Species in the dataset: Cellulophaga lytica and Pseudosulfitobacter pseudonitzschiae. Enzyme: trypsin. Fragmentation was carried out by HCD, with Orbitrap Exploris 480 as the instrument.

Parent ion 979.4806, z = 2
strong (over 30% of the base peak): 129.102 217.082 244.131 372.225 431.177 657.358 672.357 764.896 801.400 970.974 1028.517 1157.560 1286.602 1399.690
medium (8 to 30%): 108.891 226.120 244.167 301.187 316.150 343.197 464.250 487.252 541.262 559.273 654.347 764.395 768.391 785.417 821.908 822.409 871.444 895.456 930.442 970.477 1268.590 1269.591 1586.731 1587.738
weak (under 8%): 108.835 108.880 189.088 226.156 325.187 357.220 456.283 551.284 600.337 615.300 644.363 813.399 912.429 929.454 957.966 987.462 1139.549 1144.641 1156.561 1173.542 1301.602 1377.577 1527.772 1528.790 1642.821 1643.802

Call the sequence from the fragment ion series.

For precursor m/z 979.4806 and charge 2+: neutral mass 1956.947 Da.

y ladder, starting at 19.018 for water plus a proton, read from the C-terminus:
y2 244.167: +225.149 = a gap (could be K + P, in either order)
y3 301.187: +57.020 = G
y4 372.225: +71.038 = A
y5 487.252: +115.027 = D
y6 600.337: +113.085 = L/I
y7 657.358: +57.021 = G
y8 785.417: +128.059 = Q
y10 1028.517: +243.100 = a gap (could be D + Q, or E + N, or G + W, in either order)
y11 1157.560: +129.043 = E
y12 1286.602: +129.042 = E
y13 1399.690: +113.088 = L/I
y14 1527.772: +128.082 = K
Interval from the last y ion to the full peptide (MH+): 430.18 = a gap (residues unknown)

b series, N-terminal end first, starting from the mass of a proton (1.007):
b2 217.082: +216.075 = a gap (could be C + L/I, or D + T, or E + S, in either order)
b3 316.150: +99.068 = V
b4 431.177: +115.027 = D
b5 559.273: +128.096 = K
b6 672.357: +113.084 = L/I
b7 801.400: +129.043 = E
b8 930.442: +129.042 = E
b9 987.462: +57.020 = G
b10 1173.542: +186.080 = W
b11 1301.602: +128.060 = Q
b(n) 1586.731: +285.129 = a gap (could be E + R, or V + W, in either order)

These steps get as far as <216.075>VDKLEEGWQGLDAG<225.149>, leaving the gaps open. L stands for leucine or isoleucine, which have the same mass.

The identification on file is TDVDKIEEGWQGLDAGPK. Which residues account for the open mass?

TD accounts for the 216.075 gap (calc. 216.075).
PK accounts for the 225.149 gap (calc. 225.148).
Calculated mass 1956.943 Da; observed 1956.947 Da.

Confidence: 99%
Fragment assignments: {"y12": 1286.602, "y10": 1028.517, "b6": 672.357, "y4": 372.225, "y13": 1399.690, "y11": 1157.560, "y1-H2O": 129.102, "y7": 657.358, "b4": 431.177, "int DK": 244.131, "prec-NH3^2+": 970.974, "b7": 801.400, "b2": 217.082, "y14^2+ M+1": 764.896, "b5": 559.273, "y14^2+": 764.395, "y3": 301.187, "y5": 487.252, "b6-H2O": 654.347, "b8": 930.442, "y16^2+": 871.444, "y8": 785.417, "y2": 244.167, "prec-H2O^2+": 970.477, "y15^2+ M+1": 822.409, "int AGP": 226.120, "y15^2+": 821.908, "b3": 316.150, "y12-H2O M+1": 1269.591, "y12-H2O": 1268.590, "y8-NH3": 768.391, "b5-H2O": 541.262, "b14 M+1": 1587.738, "b14": 1586.731, "int VDK": 343.197, "a6": 644.363, "y11-H2O": 1139.549, "y6": 600.337, "b10": 1173.542, "b9": 987.462, "b11": 1301.602, "int VDKI": 456.283, "y2-H2O": 226.156, "y15": 1642.821, "a2": 189.088, "b8-H2O": 912.429, "y15-NH3^2+": 813.399, "y14": 1527.772}